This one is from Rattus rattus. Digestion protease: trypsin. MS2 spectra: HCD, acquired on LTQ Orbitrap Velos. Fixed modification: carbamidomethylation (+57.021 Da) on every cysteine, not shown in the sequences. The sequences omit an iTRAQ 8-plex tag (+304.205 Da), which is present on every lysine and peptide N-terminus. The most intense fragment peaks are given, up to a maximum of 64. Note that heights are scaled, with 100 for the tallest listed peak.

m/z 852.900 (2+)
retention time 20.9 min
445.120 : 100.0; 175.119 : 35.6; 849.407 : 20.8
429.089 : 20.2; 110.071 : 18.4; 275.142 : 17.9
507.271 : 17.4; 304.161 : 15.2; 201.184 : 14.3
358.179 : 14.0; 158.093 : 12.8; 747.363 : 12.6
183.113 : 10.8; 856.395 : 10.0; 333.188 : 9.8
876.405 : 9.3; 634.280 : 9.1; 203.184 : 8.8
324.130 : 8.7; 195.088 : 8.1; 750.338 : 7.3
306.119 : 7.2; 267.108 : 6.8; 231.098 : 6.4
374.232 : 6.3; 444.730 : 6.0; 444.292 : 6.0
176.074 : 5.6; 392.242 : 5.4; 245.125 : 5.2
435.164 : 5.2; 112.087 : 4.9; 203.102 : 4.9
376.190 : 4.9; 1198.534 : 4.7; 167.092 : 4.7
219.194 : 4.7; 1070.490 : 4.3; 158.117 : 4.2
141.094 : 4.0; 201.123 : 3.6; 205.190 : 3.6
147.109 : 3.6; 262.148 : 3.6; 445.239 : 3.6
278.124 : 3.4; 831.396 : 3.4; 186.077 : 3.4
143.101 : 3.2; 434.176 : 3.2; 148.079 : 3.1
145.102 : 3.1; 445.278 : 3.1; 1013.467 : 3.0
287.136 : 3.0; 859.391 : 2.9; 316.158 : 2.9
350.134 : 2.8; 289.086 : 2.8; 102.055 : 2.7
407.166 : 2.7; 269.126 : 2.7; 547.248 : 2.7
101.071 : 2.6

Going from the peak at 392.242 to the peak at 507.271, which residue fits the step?
The gap is 115.029, which matches aspartate (D), residue mass 115.027.

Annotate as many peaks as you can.
102.055: immonium E, 112.087: immonium R-NH3, 158.093: y1-NH3+, 175.119: y1+, 245.125: y2-NH3+, 262.148: y2+, 316.158: y3-NH3+, 333.188: y3+, 350.134: int. DFS, 392.242: b1+, 507.271: b2+, 750.338: y8+, 831.396: y9-H2O+, 849.407: y9+, 856.395: b5+, 1198.534: y12+

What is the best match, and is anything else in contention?
#1 SDFSDVGGSSEASR, probability 0.99